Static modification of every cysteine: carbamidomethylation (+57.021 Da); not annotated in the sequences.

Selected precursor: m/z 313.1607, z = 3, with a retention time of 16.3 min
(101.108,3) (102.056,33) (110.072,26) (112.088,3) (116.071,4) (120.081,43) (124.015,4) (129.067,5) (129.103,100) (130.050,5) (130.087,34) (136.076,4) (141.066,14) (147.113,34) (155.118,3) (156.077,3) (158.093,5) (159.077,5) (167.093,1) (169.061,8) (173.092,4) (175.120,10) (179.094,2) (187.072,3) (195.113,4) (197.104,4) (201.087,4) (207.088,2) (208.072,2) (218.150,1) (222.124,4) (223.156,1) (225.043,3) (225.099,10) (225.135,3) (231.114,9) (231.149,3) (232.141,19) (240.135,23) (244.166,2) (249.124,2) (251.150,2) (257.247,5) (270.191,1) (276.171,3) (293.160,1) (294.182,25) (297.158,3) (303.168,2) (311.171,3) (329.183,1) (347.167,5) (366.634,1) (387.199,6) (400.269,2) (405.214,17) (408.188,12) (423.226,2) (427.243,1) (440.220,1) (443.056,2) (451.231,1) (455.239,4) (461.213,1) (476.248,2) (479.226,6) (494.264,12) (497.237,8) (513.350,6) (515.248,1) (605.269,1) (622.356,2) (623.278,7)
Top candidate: EGEKAEFK, firm, 99%
Chemical formula: C41H64N10O15
Theoretical neutral mass: 936.4553 Da
Mass error: +5.3 ppm
Bonds covered: 6 of 7
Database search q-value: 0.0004
Precursor neutral mass: 936.460 Da
Peak annotations:
y1-H2O	129.10
imm(F)	120.08
y1-NH3	130.09
y1	147.11
a1	102.06
y2	294.18
y3-H2O	405.21
y4	494.26
b2-H2O	169.06
b5-H2O	497.24
a2	159.08
y2-H2O	276.17
b2	187.07
imm(K)	101.11
internal EKA-H2O	311.17
y5-NH3^2	303.17
y4-H2O	476.25
y3	423.23
y5	622.36
b5-H2O^2	249.12
internal EKA	329.18
b5	515.25

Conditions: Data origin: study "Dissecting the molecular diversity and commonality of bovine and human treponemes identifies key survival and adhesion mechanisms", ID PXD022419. Recorded for this sample: organism: Treponema sp. T19; material: cell pellet. The digesting enzyme was trypsin. Spectra from Q Exactive.